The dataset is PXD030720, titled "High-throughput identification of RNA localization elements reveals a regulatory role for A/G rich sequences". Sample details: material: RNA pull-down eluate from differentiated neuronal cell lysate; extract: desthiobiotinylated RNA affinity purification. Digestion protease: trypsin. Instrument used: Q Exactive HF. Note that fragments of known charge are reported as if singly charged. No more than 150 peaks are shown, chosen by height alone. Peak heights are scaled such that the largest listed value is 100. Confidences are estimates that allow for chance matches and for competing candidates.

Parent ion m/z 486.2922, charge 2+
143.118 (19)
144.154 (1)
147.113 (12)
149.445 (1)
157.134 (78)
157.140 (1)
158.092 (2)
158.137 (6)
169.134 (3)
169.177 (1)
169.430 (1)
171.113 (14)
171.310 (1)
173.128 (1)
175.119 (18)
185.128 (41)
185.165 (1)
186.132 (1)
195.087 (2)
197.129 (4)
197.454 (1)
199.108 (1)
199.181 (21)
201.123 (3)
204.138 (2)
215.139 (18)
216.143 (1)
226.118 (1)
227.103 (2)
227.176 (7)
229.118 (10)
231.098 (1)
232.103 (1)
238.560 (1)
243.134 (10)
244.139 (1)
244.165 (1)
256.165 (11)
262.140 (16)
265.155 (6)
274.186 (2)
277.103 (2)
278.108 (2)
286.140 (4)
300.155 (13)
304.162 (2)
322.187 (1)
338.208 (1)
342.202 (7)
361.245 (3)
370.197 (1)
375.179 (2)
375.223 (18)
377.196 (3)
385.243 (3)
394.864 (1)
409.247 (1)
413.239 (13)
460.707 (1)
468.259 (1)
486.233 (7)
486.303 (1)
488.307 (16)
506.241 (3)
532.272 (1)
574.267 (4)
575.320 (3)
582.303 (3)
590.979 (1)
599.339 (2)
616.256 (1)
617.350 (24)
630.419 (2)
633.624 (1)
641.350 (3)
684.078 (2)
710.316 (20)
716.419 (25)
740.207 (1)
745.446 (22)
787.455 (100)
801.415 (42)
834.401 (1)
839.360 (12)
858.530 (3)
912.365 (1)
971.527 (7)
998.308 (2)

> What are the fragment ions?
143.118 [internal AV-28], 147.113 [y1], 157.134 [a2], 158.137 [a2 isotope], 171.113 [internal AV], 185.128 [b2], 186.132 [b2 isotope], 199.181 [internal LL-28], 201.123 [internal VE-28], 215.139 [internal EL-28], 216.143 [internal EL-28 isotope], 227.176 [internal LL], 229.118 [internal VE], 243.134 [internal EL], 244.139 [internal EL isotope], 256.165 [b3], 262.140 [y2], 300.155 [internal AVE], 342.202 [internal VEL], 375.223 [y3], 413.239 [internal LAVE], 488.307 [y4], 599.339 [y5-18], 617.350 [y5], 716.419 [y6], 787.455 [y7]

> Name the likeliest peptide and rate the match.
#1 ALAVELLDK, almost certain, 99%